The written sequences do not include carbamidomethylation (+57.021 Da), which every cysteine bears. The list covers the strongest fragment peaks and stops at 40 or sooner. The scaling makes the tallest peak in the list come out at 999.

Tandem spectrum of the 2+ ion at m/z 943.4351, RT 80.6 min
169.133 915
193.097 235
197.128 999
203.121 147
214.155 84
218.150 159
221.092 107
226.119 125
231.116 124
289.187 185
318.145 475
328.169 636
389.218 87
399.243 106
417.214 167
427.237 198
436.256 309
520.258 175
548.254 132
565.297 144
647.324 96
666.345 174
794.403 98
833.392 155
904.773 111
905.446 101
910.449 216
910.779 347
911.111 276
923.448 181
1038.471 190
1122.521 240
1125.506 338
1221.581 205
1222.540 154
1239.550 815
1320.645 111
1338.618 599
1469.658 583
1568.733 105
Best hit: GYPVMVNSDEQTEFAAK
Estimated confidence: 0.99
PTMs: none; Calculated monoisotopic mass: 1884.8564 Da; Precursor mass error: -0.4 ppm; Cleavages seen: 14 of 16; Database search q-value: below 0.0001; From protein: Amidohydrolase family protein (SPO2808, Q5LPP0); Residues: 298-314; Taxon: Ruegeria pomeroyi
What each peak is: 197.128 internal-PV; 169.133 internal-PV-CO; 1239.550 y11; 328.169 internal-PVM; 1338.618 y12; 1469.658 y13; 318.145 b3; 1125.506 y10; 436.256 y4; 193.097 a2; 427.237 internal-PVMV; 1038.471 y9; 289.187 y3; 923.448 y8; 520.258 a5; 666.345 y6; 417.214 b4; 218.150 y2; 833.392 y15²⁺; 203.121 internal-VM-CO; 565.297 y5; 548.254 b5; 231.116 internal-VM; 221.092 b2; 1568.733 y14; 794.403 y7; 647.324 b6; 389.218 a4

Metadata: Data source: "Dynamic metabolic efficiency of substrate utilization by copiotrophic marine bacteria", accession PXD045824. The study's record names Alteromonas macleodii and Ruegeria pomeroyi DSS-3. The sample: strain: DSS-3; material: cells; medium: glucose + acetate. enzyme=trypsin. Instrument of acquisition: Orbitrap Fusion.